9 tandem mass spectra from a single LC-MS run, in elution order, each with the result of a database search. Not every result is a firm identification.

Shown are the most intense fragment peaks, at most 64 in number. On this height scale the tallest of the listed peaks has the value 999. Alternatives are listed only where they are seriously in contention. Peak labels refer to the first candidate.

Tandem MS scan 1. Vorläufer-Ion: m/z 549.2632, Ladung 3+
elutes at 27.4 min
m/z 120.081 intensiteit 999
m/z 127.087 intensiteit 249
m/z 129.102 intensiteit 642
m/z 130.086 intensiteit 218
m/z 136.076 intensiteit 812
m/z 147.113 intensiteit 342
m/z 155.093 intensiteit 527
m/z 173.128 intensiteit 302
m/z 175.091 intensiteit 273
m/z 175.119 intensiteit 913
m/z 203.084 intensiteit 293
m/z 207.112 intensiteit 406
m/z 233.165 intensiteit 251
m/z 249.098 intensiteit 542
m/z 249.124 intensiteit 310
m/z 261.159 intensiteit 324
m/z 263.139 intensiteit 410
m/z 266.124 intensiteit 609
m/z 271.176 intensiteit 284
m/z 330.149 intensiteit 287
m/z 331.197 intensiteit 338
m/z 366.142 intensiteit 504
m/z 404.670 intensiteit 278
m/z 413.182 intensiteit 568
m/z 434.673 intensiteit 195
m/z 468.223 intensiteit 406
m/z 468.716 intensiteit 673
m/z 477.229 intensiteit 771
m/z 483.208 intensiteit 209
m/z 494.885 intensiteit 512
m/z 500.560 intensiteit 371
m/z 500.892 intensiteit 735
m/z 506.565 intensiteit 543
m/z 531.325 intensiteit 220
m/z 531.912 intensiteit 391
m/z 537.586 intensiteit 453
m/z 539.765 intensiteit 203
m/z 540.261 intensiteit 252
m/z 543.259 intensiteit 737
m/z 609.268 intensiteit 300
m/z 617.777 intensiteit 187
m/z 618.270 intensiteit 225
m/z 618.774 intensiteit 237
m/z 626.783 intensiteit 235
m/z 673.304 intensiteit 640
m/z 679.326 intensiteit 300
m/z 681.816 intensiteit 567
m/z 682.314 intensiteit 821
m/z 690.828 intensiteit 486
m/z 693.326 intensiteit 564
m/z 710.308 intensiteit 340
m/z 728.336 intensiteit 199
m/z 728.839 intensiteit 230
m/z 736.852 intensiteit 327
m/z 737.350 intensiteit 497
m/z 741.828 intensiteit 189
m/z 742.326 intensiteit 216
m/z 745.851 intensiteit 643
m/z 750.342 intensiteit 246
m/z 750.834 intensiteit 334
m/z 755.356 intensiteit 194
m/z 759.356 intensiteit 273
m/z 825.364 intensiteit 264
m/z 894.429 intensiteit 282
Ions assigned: none
Top candidate: no peptide assigned

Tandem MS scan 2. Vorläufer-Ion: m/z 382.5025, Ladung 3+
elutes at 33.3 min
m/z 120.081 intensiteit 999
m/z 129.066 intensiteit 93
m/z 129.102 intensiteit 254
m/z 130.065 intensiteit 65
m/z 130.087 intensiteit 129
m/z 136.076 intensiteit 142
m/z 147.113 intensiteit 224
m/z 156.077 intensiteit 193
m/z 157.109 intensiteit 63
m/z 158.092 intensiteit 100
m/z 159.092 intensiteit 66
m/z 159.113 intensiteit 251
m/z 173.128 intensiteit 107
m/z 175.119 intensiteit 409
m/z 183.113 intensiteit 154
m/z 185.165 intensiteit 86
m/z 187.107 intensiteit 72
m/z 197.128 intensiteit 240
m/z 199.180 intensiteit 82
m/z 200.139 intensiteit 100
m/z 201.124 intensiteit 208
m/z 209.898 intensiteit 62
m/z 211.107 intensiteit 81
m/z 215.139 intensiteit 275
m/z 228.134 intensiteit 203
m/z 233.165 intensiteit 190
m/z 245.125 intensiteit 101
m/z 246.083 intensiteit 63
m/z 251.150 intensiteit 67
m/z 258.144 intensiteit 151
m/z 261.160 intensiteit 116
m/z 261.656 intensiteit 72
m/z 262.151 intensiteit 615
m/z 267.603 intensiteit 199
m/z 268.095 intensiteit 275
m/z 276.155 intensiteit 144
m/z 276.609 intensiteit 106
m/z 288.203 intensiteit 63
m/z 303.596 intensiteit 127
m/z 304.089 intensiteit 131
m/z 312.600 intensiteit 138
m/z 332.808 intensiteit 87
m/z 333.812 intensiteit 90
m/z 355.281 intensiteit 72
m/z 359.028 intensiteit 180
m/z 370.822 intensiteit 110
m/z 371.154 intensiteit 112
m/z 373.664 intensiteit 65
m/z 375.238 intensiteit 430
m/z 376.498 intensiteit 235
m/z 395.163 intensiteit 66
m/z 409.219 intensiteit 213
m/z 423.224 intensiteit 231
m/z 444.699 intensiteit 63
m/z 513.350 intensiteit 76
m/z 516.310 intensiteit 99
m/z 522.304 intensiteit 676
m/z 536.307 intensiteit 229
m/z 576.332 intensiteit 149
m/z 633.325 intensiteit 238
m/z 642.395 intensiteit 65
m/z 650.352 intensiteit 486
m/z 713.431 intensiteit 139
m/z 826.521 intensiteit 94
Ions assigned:
175.119	y1 +R
262.151	y2 +S
409.219	y3 +F
522.304	y4 +L
261.656	y4^2
395.163	y6^2 +ND[Cation:Ca]
444.699	y7^2 +V
157.109	y1-H2O
158.092	y1-NH3
245.125	y2-NH3
376.498	parent-H2O^3
120.081	imm. F
Top candidate: EQVNDLFSR, carrying a calcium ion in place of two protons (+37.947 Da) at an undetermined site (highly likely)

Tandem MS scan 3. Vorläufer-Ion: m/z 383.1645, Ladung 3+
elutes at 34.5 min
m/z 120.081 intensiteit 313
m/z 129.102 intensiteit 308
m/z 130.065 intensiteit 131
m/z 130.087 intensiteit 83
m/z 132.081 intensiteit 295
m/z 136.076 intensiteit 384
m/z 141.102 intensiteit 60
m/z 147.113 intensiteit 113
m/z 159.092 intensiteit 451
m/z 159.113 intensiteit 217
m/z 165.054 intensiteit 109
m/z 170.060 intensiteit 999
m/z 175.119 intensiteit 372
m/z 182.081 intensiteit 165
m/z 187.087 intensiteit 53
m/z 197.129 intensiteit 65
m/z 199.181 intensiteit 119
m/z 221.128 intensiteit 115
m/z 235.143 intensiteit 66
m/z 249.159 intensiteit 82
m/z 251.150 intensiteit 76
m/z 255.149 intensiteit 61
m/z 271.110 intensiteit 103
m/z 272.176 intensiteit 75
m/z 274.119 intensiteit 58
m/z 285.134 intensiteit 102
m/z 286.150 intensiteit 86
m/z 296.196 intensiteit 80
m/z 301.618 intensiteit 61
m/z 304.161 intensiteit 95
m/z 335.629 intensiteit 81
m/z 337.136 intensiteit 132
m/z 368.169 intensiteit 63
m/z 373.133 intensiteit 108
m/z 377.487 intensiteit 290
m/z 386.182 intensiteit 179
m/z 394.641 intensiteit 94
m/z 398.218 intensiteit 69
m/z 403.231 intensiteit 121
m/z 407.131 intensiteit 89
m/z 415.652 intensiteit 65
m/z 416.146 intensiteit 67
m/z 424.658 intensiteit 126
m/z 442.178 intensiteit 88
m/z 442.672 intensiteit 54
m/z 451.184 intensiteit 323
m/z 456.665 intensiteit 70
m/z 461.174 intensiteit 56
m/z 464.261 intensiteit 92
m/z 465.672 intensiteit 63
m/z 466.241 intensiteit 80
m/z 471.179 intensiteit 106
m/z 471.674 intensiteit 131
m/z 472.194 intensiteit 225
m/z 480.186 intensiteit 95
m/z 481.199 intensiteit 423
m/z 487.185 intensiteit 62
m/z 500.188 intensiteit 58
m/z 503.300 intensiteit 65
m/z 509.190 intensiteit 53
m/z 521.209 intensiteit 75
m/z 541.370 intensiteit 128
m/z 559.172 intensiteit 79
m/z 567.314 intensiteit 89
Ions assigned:
175.119	y1 +R
304.161	y2 +E
403.231	y3 +V
424.658	y6^2 +YE[Cation:Ca]D
481.199	y7^2 +I
286.150	y2-H2O
415.652	y6-H2O^2
416.146	y6-NH3^2
472.194	y7-H2O^2
272.176	a2
377.487	parent-NH3^3
559.172	internal IYE[Cation:Ca]D
136.076	imm. Y
159.092	imm. W
Top candidate: WIYEDVER and a calcium ion in place of two protons (+37.947 Da), position not fixed by the fragments (highly likely)

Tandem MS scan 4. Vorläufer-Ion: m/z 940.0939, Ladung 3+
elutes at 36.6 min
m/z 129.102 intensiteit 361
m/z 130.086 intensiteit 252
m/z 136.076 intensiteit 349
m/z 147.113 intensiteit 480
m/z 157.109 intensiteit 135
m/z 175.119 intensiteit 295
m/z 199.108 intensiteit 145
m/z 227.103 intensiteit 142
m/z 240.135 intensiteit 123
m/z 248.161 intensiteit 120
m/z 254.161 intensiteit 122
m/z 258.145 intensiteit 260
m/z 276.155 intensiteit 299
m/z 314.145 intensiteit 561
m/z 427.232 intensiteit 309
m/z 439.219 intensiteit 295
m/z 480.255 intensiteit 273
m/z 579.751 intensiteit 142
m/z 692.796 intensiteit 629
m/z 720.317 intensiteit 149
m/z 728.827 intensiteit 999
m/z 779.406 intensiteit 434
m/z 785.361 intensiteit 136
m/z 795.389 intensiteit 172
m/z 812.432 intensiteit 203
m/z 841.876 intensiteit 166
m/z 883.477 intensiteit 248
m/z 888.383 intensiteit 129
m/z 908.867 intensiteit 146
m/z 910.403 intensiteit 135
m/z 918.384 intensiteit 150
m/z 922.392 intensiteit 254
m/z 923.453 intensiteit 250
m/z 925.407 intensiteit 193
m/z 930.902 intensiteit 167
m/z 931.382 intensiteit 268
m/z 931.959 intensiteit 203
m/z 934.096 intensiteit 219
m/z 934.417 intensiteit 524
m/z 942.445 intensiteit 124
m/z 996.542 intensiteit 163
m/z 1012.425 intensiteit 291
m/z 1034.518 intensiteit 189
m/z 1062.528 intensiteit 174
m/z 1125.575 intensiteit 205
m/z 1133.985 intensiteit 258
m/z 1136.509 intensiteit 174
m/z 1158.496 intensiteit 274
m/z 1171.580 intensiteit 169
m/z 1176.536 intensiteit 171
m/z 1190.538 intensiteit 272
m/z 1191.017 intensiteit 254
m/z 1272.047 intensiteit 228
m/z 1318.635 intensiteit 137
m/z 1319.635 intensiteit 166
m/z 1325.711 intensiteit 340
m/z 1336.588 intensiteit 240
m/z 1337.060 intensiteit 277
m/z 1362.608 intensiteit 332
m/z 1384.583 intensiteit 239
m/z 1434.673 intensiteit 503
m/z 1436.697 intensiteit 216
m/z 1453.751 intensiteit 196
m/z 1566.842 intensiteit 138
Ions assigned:
147.113	y1 +K
276.155	y2 +E
439.219	y3 +Y
795.389	y6 +ENL
910.403	y7 +D
1158.496	y9 +PE[Cation:Na]
579.751	y9^2
1384.583	y11 +PE
692.796	y11^2
254.161	b2 +RP
480.255	b4 +PE
779.406	b7 +PTT
1062.528	b9 +PW
1319.635	b11 +QE
1434.673	b12 +D
1012.425	b17^2
1133.985	b19^2 +EN
1190.538	b20^2 +L
1272.047	b21^2 +Y
1336.588	b22^2 +E
129.102	y1-H2O
130.086	y1-NH3
258.145	y2-H2O
934.096	parent-H2O^3
934.417	parent-NH3^3
199.108	internal PT
227.103	internal PE
136.076	imm. Y
Top candidate: RPPEPTTPWQEDPEPEDENLYEK + a sodium ion in place of a proton (+21.982 Da) (site open) (highly likely)

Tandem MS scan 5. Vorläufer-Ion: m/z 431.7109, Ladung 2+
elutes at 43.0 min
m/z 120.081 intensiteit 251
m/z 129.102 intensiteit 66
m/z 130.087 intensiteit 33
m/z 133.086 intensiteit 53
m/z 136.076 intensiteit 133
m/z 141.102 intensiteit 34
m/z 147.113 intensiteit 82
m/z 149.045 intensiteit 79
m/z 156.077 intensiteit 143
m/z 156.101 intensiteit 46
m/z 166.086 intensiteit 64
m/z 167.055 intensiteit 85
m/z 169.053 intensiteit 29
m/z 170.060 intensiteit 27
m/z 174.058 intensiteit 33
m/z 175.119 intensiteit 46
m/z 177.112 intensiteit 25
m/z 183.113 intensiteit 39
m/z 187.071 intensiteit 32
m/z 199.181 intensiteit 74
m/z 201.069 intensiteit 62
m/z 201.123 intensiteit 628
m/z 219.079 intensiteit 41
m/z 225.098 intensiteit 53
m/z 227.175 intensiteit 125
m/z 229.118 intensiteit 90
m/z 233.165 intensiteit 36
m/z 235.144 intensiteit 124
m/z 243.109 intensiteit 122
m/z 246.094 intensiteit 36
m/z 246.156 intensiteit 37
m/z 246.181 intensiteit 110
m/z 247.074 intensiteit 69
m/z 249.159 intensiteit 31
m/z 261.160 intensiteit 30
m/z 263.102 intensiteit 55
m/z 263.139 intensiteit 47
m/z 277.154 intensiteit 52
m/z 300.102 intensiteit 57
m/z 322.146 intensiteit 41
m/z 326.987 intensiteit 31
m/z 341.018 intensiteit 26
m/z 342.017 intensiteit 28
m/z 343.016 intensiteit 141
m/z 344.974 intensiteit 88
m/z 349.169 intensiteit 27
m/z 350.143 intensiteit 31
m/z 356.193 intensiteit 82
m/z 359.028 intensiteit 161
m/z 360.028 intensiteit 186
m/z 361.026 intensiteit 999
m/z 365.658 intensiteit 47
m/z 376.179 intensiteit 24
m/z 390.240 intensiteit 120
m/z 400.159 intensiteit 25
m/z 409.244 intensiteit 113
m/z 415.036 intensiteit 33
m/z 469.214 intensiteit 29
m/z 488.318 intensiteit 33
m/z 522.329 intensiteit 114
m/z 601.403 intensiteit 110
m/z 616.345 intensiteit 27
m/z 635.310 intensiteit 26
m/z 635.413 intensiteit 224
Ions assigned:
156.077	y1 +H
243.109	y2 +S
356.193	y3 +L
235.144	y4^2 +I
616.345	y5 +F
247.074	b2 +MD
225.098	y2-H2O
219.079	a2
120.081	imm. F
Top candidate: MDFILSH (more likely than not)

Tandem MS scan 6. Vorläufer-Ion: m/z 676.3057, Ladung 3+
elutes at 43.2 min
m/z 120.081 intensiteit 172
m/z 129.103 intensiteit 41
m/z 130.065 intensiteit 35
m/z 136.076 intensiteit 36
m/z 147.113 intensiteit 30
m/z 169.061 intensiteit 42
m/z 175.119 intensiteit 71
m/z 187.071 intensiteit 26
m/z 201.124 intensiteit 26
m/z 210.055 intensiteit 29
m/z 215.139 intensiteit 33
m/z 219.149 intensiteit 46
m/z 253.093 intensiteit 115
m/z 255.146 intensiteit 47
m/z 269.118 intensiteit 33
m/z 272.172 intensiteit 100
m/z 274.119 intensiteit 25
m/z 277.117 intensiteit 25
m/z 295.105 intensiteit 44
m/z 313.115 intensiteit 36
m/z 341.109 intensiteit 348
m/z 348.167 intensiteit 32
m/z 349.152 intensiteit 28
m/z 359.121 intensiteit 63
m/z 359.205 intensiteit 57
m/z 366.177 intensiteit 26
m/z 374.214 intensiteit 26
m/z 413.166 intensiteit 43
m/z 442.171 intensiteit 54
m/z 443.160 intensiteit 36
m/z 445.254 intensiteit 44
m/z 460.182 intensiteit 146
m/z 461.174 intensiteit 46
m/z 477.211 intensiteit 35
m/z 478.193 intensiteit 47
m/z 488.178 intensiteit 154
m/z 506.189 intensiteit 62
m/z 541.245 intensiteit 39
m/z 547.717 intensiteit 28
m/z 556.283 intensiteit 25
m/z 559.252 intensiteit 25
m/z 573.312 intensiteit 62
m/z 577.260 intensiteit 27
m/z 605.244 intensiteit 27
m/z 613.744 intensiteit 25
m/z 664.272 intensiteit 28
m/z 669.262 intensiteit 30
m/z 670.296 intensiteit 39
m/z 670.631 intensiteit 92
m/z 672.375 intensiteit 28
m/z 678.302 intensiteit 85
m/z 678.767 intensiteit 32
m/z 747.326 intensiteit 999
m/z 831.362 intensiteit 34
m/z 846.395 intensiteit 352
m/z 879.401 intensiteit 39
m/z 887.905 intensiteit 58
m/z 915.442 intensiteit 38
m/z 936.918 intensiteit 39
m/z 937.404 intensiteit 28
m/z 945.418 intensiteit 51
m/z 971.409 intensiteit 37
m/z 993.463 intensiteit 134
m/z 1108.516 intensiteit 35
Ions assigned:
175.119	y1 +R
374.214	y4 +GAA
445.254	y5 +A
573.312	y6 +Q
672.375	y7 +V
831.362	y15^2
887.905	y16^2 +I
945.418	y17^2 +D
253.093	b2 +HD
366.177	b3 +I
613.744	b10^2
556.283	y6-NH3
664.272	y12-NH3^2
879.401	y16-NH3^2
936.918	y17-NH3^2
348.167	b3-H2O
547.717	b9-H2O^2
669.262	b11-H2O^2
670.296	parent-H2O^3
670.631	parent-NH3^3
120.081	imm. F
Top candidate: HDIAFVEFDNEVQAGAAR with a calcium ion in place of two protons (+37.947 Da); the site is not settled (highly likely)

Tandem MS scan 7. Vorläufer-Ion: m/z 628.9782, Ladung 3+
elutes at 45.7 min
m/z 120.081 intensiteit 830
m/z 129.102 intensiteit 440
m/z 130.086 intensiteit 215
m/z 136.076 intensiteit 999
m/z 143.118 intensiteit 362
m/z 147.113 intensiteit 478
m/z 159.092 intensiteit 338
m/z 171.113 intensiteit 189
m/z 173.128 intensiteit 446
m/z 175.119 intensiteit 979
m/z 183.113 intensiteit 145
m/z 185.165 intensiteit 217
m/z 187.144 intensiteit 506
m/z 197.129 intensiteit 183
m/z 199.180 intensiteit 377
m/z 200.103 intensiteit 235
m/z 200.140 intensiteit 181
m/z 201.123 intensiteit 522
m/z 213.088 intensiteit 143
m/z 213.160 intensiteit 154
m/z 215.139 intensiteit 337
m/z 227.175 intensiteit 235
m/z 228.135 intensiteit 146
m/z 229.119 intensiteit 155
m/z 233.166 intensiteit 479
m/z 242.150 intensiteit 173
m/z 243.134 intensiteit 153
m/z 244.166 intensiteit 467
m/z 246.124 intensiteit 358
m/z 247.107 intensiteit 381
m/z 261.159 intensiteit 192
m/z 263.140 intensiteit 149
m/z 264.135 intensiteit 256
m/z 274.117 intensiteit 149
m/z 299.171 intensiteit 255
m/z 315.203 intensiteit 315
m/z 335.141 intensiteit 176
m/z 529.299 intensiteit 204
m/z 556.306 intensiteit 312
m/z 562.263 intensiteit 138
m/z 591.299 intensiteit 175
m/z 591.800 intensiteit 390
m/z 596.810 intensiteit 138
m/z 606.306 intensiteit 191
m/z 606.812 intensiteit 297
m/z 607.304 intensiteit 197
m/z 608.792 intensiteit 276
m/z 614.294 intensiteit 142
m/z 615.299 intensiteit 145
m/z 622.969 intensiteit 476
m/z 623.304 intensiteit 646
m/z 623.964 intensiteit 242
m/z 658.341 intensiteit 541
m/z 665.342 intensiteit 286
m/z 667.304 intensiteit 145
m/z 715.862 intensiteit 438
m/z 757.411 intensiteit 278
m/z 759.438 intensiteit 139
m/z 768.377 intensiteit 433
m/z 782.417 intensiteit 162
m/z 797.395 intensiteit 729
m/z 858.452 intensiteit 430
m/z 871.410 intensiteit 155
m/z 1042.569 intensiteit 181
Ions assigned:
175.119	y1 +R
556.306	y4 +MLH
608.792	y10^2
665.342	y11^2 +L
715.862	y12^2 +T
797.395	y13^2 +Y
782.417	b6
274.117	b2-H2O
264.135	a2
622.969	parent-H2O^3
623.304	parent-NH3^3
136.076	imm. Y
Top candidate: QYYTLLNQAPDMLHR and a sodium ion in place of a proton (+21.982 Da), position not fixed by the fragments (highly likely)

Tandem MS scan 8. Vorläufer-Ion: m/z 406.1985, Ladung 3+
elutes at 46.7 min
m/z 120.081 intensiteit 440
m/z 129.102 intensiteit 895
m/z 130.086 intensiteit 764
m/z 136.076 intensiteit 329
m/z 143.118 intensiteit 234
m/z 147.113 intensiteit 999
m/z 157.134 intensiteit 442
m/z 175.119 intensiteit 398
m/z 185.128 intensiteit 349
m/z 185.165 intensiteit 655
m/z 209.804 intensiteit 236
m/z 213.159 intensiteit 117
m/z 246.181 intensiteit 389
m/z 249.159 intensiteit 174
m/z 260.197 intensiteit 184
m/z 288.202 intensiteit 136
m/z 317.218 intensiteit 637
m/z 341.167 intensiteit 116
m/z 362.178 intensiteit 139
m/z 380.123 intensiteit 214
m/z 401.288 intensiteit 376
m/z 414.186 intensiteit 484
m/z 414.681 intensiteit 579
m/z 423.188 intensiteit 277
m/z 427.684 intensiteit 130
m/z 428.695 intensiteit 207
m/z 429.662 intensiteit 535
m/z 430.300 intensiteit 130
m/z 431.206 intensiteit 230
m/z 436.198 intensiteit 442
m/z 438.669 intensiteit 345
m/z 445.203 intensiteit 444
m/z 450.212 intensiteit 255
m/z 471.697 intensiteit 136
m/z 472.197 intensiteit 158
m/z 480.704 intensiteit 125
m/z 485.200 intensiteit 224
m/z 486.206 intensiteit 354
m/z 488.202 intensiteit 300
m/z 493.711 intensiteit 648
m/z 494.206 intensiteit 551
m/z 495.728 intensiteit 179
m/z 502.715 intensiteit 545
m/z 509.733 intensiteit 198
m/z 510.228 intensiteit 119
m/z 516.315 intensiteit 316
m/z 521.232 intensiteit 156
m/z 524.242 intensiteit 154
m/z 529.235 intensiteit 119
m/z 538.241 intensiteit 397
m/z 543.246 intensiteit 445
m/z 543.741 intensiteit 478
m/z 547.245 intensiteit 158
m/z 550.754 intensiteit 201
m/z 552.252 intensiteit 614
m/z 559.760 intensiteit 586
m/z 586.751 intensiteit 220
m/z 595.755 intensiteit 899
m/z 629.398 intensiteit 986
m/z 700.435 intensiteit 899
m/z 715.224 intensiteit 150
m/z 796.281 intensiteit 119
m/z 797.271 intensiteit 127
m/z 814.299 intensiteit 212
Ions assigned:
147.113	y1 +K
246.181	y2 +V
445.203	y7^2
502.715	y8^2 +D
552.252	y9^2 +V
213.159	b2 +LV
129.102	y1-H2O
130.086	y1-NH3
436.198	y7-H2O^2
493.711	y8-H2O^2
494.206	y8-NH3^2
543.246	y9-H2O^2
543.741	y9-NH3^2
185.165	a2
120.081	imm. F
Top candidate: LVDTFLEDVK + a calcium ion in place of two protons (+37.947 Da) (site open) (highly likely)

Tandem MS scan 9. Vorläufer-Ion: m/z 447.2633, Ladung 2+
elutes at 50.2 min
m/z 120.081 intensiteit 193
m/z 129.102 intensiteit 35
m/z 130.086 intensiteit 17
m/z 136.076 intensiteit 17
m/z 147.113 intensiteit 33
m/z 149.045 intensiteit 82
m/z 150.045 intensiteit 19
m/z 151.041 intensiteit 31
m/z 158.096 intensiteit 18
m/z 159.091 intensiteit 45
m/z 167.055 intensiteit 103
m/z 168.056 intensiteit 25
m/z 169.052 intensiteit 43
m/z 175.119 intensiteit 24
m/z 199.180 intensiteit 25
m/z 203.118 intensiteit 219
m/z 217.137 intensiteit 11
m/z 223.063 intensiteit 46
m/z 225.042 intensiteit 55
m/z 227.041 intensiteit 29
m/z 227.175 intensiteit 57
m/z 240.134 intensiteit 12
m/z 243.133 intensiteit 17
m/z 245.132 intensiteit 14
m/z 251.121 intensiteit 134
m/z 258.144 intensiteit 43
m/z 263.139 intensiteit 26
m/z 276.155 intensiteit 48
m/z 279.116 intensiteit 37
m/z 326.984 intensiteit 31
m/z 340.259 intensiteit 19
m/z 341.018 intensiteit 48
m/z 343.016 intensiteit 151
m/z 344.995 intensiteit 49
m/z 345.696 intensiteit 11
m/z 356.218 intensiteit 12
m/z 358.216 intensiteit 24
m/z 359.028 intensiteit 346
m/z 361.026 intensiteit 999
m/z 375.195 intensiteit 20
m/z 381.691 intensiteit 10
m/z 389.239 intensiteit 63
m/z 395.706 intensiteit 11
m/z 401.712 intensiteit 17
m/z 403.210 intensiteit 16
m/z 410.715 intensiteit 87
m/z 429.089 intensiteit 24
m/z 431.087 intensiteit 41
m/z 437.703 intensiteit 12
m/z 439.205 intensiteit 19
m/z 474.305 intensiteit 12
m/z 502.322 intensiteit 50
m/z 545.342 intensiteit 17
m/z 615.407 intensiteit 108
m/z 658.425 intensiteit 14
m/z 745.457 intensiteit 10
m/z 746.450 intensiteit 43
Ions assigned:
147.113	y1 +K
276.155	y2 +E
389.239	y3 +L
502.322	y4 +L
615.407	y5 +L
746.450	y6 +M
279.116	b2 +FM
129.102	y1-H2O
130.086	y1-NH3
258.144	y2-H2O
251.121	a2
340.259	internal LLL
356.218	internal LLE
358.216	internal MLL
120.081	imm. F
Top candidate: FMLLLEK (highly likely)

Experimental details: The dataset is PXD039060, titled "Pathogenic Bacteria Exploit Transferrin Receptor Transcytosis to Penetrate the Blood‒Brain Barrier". Species: Homo sapiens. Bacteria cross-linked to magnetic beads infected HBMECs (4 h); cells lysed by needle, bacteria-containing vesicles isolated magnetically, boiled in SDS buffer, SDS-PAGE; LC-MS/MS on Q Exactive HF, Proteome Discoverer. Peptides were generated by digestion with trypsin. Spectra were acquired by HCD fragmentation; the instrument was Q Exactive HF.